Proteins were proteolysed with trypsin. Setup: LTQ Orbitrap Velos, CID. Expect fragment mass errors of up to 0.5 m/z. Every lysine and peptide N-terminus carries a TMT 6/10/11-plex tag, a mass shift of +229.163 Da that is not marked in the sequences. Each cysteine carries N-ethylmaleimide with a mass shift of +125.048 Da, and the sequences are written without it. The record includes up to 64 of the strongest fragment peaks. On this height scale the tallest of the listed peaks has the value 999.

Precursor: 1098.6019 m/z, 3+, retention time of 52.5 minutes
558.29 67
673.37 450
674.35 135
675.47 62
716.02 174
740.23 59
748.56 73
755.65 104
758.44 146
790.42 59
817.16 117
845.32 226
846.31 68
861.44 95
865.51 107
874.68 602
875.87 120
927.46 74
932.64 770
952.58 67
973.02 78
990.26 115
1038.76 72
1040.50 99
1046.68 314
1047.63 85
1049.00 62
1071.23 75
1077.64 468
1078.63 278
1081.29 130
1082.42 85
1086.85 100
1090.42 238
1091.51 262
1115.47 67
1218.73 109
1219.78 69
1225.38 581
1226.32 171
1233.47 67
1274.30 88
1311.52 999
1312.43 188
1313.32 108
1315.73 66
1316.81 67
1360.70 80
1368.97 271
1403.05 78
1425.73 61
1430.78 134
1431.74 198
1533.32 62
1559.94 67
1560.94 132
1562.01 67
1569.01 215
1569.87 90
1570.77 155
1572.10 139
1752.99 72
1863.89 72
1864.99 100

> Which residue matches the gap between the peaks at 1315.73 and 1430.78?
Gap of 115.05 observed, consistent with residue mass 115.03 for aspartate (D).

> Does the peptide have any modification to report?
No.

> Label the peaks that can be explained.
y4	748.56
y5	861.44
y6	1218.73
y8^2	740.23
y9^2	790.42
y12	1863.89
y12^2	932.64
y13^2	990.26
y14^2	1046.68
y15^2	1225.38
y17^2	1311.52
y17^3	874.68
y18^2	1368.97
b4	558.29
b5	673.37
b7	845.32
b9	1315.73
b10	1430.78
b10^2	716.02
b15^2	973.02
b16^2	1038.76
b20^2	1403.05
b5 13C	674.35
b7 13C	846.31
y6 13C	1219.78
b9 13C	1316.81
y12 13C	1864.99

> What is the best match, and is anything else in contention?
GAAEDGDKLDIGNTEMKLEENK
Assignment confidence: 99%

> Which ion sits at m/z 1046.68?
m/z 1046.68: y14^2, the last 14 residues (LDIGNTEMKLEENK), charge 2+.